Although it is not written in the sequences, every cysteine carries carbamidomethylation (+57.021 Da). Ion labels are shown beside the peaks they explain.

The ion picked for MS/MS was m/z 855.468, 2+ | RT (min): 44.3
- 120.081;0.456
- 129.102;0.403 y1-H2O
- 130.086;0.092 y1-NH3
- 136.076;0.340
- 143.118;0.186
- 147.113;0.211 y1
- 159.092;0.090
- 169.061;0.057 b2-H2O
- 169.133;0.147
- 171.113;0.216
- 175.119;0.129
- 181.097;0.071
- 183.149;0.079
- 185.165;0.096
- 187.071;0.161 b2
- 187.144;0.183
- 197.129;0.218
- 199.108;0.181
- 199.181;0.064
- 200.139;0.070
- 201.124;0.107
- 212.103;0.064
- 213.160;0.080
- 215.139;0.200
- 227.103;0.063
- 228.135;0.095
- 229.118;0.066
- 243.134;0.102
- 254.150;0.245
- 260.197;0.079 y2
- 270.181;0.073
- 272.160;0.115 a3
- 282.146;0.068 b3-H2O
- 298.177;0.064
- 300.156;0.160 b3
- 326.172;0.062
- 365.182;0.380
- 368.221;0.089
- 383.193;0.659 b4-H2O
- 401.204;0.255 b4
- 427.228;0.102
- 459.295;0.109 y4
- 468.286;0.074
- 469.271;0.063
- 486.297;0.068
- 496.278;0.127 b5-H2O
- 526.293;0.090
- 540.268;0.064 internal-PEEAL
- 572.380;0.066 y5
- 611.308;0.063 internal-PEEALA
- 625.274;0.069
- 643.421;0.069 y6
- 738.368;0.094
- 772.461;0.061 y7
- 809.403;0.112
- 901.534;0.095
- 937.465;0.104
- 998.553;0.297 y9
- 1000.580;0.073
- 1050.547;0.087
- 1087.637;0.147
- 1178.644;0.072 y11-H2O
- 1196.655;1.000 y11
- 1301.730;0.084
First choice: EGITIPTPEEALAQLK (prob. 0.99)
Modifications: none
Intensity explained: 43%
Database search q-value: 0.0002
Residues the ladder does not order: E1-G2, P6-T7, P8-E9, A13-Q14

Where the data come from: The digest was prepared with trypsin. The fragmentation method was HCD, and the measurements were made on Q Exactive HF.